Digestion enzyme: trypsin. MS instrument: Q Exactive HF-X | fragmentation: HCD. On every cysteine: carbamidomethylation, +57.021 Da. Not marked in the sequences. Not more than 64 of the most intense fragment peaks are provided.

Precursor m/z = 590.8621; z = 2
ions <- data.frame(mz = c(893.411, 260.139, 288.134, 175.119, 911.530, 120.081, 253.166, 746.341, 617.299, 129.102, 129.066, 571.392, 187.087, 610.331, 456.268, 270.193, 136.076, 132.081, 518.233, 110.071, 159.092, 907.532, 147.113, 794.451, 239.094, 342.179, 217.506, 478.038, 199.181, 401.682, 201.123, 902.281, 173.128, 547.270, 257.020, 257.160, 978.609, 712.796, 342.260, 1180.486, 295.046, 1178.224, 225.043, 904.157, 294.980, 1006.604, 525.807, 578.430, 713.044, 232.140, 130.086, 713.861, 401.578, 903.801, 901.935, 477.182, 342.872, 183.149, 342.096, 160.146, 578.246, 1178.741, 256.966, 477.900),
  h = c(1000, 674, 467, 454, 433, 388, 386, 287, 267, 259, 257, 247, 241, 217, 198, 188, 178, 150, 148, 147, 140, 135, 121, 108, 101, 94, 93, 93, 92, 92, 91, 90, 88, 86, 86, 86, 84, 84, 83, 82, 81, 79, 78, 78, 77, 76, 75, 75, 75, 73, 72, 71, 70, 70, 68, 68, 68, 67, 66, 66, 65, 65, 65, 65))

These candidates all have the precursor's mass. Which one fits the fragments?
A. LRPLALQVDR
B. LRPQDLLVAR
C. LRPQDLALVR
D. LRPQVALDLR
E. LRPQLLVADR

C - LRPQDLALVR. b and y ions matched: 5 for A, 7 for B, 9 for C, 5 for D and 5 for E.

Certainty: 99%
Ions assigned:
y1 175.119
b2-NH3 253.166
y2-NH3 257.160
b2 270.193
y8²⁺ 456.268
y9-NH3²⁺ 525.807
y5 571.392
b5 610.331
b7 794.451
b8 907.532
y8 911.530
a9 978.609
b9 1006.604